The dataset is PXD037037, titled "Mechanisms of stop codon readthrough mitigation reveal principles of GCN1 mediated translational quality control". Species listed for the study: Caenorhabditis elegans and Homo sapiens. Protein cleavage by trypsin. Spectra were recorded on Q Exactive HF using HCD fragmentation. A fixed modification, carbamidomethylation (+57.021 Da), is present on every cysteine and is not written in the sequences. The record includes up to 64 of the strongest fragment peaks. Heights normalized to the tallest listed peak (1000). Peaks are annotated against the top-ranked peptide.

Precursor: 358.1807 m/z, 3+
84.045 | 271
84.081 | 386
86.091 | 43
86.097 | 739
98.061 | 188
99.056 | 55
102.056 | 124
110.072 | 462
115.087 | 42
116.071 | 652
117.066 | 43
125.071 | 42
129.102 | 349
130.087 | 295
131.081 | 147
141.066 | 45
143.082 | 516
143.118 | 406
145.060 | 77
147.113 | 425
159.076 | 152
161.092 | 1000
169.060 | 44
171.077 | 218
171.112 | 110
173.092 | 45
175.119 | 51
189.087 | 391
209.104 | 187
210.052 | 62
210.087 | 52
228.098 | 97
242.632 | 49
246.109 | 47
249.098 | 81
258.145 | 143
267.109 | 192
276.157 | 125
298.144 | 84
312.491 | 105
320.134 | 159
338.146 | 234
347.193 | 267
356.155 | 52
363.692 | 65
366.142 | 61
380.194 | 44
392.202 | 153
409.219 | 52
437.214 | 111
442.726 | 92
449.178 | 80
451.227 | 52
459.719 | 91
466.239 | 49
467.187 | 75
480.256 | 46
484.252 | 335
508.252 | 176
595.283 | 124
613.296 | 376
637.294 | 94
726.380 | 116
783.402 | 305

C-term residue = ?
Lysine (K)

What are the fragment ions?
imm(E-H2O) = 84.045, imm(K-NH3) = 84.081, imm(L/I) = 86.097, imm(E) = 102.056, imm(H) = 110.072, y1-H2O = 129.102, y1-NH3 = 130.087, int(TG-CO) = 131.081, int(TG-H2O) = 141.066, int(GI-CO) = 143.118, y1 = 147.113, int(TG) = 159.076, a2 = 161.092, b2-H2O = 171.077, int(GI) = 171.112, b2 = 189.087, int(HA) = 209.104, int(STG-H2O) = 228.098, y4++ = 242.632, int(STG) = 246.109, int(EH-H2O) = 249.098, y2-H2O = 258.145, int(EH) = 267.109, y2 = 276.157, y5-H2O++ = 298.144, int(EHA-H2O) = 320.134, int(EHA) = 338.146, y3 = 347.193, y6++ = 363.692, int(IEH) = 380.194, y7++ = 392.202, int(GIEH) = 437.214, y8++ = 442.726, int(IEHA) = 451.227, y4-H2O = 466.239, int(EHAE) = 467.187, y4 = 484.252, y5-H2O = 595.283, y5 = 613.296, y6 = 726.380, y7 = 783.402

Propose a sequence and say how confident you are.
- TSTGIEHAEK, 99%

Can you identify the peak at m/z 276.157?
The annotation at m/z 276.157 is y2, which stands for the last 2 residues (EK), charge 1+.